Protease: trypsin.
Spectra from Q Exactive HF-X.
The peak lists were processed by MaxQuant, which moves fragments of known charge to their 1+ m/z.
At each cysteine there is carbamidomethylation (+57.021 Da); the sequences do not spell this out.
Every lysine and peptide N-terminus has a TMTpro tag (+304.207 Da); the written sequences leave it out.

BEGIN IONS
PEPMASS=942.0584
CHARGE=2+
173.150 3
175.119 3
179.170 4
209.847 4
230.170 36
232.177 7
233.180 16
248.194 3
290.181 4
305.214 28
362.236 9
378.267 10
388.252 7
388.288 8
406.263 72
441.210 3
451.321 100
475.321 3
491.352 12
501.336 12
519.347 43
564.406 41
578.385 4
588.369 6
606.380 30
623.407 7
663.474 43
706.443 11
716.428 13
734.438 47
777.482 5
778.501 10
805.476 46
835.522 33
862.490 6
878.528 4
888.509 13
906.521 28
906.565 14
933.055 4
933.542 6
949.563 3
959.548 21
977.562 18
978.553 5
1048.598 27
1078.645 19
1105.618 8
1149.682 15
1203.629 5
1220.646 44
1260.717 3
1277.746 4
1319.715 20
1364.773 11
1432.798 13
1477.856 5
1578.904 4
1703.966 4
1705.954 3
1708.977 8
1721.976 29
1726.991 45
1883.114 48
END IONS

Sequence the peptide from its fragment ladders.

Precursor at m/z 942.0584 and 2+, hence neutral mass 1882.102 Da.

Starting from water plus a proton (19.018), the y series reads from the C-terminus:
y1 451.321: +432.303 = K(+304.21)
y2 564.406: +113.085 = L/I
y3 663.474: +99.068 = V
y4 778.501: +115.027 = D
y5 835.522: +57.021 = G
y6 906.565: +71.043 = A
y8 1078.645: +172.080 = possibly A + T
y9 1149.682: +71.037 = A
y10 1277.746: +128.064 = Q
y11 1364.773: +87.027 = S
y12 1477.856: +113.083 = L/I
Going from the last y ion to the whole peptide (MH+): 405.25 = T with the terminal +304.21

Here is the b series, read from the N-terminus and starting from a proton (1.007):
b1 406.263: +405.256 = T with the terminal +304.21
b2 519.347: +113.084 = L/I
b3 606.380: +87.033 = S
b4 734.438: +128.058 = Q
b5 805.476: +71.038 = A
b6 906.521: +101.045 = T
b7 977.562: +71.041 = A
b8 1048.598: +71.036 = A
b9 1105.618: +57.020 = G
b10 1220.646: +115.028 = D
b11 1319.715: +99.069 = V
b12 1432.798: +113.083 = L/I
Last b ion to MH+ minus water: 432.30 = K(+304.21)

The assignment is TISQATAAGDVIK, and calculation gives its mass as 1882.102 Da. Telling L from I takes more than these masses.

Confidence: very high, 99%
Annotation: 451.321 y1, 406.263 b1, 1883.114 prec, 734.438 b4, 805.476 b5, 1220.646 b10, 519.347 b2, 663.474 y3, 564.406 y2, 835.522 y5, 606.380 b3, 305.214 intact tag, 906.521 b6, 1048.598 b8, 959.548 b7-H2O, 1319.715 b11, 1078.645 y8, 977.562 b7, 1149.682 y9, 906.565 y6, 888.509 b6-H2O, 1432.798 b12, 716.428 b4-H2O, 491.352 a2, 501.336 b2-H2O, 706.443 a4, 1364.773 y11, 778.501 y4, 378.267 a1, 1105.618 b9, 588.369 b3-H2O, 933.542 prec-NH3^2, 777.482 a5, 1477.856 y12, 1203.629 b10-NH3, 933.055 prec-H2O^2, 878.528 a6, 578.385 a3, 1277.746 y10, 1260.717 y10-NH3, 949.563 a7